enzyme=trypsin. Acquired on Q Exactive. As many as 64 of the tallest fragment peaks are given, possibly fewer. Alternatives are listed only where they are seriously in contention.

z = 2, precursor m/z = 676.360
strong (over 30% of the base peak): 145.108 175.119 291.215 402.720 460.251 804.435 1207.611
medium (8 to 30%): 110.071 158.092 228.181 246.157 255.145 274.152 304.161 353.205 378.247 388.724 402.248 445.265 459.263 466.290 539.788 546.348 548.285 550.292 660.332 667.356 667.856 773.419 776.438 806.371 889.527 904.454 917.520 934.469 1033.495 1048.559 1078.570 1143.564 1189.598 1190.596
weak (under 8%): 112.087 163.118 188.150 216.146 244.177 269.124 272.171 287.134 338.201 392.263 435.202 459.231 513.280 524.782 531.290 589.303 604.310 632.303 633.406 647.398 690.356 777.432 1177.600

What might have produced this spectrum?
(+144.10)-EK(+144.10)EELMER
Confidence in the match: confident, 99%

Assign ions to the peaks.
175.119 = y1, 402.720 = b4²⁺, 804.435 = b4, 145.108 = whole tag, 917.520 = b5, 459.263 = b5²⁺, 548.285 = y4, 304.161 = y2, 158.092 = y1-NH3, 1078.570 = y7, 539.788 = y7²⁺, 246.157 = a1, 274.152 = b1, 667.856 = p-H2O²⁺ iso1, 402.248 = internal K(+144.10)E, 806.371 = y6, 546.348 = b2, 667.356 = p-H2O²⁺, 776.438 = a4, 889.527 = a5, 1048.559 = b6, 531.290 = internal K(+144.10)EE, 647.398 = a3, 1177.600 = b7, 435.202 = y3, 524.782 = b6²⁺, 287.134 = y2-NH3, 589.303 = b7²⁺, 513.280 = internal K(+144.10)EE-H2O, 112.087 = Imm-R-NH3

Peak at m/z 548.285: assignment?
Ion y4 is the peak at m/z 548.285: the last 4 residues (LMER), charge 1+.